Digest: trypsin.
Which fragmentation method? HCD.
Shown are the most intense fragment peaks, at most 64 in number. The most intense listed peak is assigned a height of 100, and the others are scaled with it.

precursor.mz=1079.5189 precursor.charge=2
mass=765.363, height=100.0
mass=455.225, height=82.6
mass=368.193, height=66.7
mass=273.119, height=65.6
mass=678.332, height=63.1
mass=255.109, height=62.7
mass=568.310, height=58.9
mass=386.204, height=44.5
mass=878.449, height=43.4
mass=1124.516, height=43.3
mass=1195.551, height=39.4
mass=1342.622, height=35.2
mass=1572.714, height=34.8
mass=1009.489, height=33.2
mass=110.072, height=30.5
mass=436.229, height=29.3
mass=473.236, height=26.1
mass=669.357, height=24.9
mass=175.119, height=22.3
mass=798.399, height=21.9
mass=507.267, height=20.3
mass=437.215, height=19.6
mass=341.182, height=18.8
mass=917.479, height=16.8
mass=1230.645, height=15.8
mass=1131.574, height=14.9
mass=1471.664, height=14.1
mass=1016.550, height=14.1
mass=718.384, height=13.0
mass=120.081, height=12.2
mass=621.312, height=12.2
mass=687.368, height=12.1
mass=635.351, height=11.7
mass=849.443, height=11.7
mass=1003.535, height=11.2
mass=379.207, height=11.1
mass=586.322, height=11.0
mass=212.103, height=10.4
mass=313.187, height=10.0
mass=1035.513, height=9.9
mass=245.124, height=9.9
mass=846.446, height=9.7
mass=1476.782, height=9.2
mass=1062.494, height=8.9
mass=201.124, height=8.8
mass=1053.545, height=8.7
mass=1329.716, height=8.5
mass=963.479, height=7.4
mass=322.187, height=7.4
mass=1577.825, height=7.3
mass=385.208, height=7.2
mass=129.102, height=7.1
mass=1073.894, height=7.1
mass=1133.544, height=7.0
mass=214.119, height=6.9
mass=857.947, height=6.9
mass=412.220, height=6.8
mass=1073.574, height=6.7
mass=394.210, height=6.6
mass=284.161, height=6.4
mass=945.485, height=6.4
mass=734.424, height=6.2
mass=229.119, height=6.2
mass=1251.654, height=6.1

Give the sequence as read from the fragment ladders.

Charge 2+ and m/z 1079.5189 put the neutral mass of the precursor at 2157.023 Da.

y series | from C-terminus | start H2O + H+ (19.018):
y1 175.119: +156.101 = R
y2 322.187: +147.068 = F
y3 379.207: +57.020 = G
y4 436.229: +57.022 = G
y5 507.267: +71.038 = A
y6 621.312: +114.045 = N
y7 678.332: +57.020 = G
y8 765.363: +87.031 = S
y9 878.449: +113.086 = L/I
y10 1009.489: +131.040 = M
y11 1124.516: +115.027 = D
y12 1195.551: +71.035 = A
y13 1342.622: +147.071 = F
y14 1471.664: +129.042 = E
y15 1572.714: +101.050 = T
From the last y ion up to MH+: 585.32 = an unassigned stretch

Take a proton (1.007) as the start and read the b series from the N-terminus:
b 273.119: +272.112 = an unassigned stretch
b 386.204: +113.085 = L/I
b 473.236: +87.032 = S
b 586.322: +113.086 = L/I
b 687.368: +101.046 = T
b 963.479: +276.111 = a gap that may be E + F (this step gives no order)

Partial sequence: <272.112>LSLTEFADMLSGNAGGFR. L stands for leucine or isoleucine, which have the same mass.

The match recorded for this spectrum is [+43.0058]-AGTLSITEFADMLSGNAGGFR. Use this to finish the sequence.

The gap of 272.112 is [+43.0058]-AGT, calculated 272.112.
Its calculated mass is 2157.016 Da, and the precursor gives 2157.023.

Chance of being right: 0.99
What each peak is: {"imm F": 120.081, "y1": 175.119, "int. LS": 201.124, "a3": 245.124, "b3-H2O": 255.109, "b3": 273.119, "y2": 322.187, "b4-H2O": 368.193, "y3": 379.207, "b4": 386.204, "y4": 436.229, "b5-H2O": 455.225, "b5": 473.236, "y5": 507.267, "b6-H2O": 568.310, "b6": 586.322, "y6": 621.312, "b7-H2O": 669.357, "y7": 678.332, "b7": 687.368, "y8": 765.363, "b8-H2O": 798.399, "y9": 878.449, "b9": 963.479, "y10": 1009.489, "y11": 1124.516, "y12": 1195.551, "y13": 1342.622, "y14": 1471.664, "y15": 1572.714}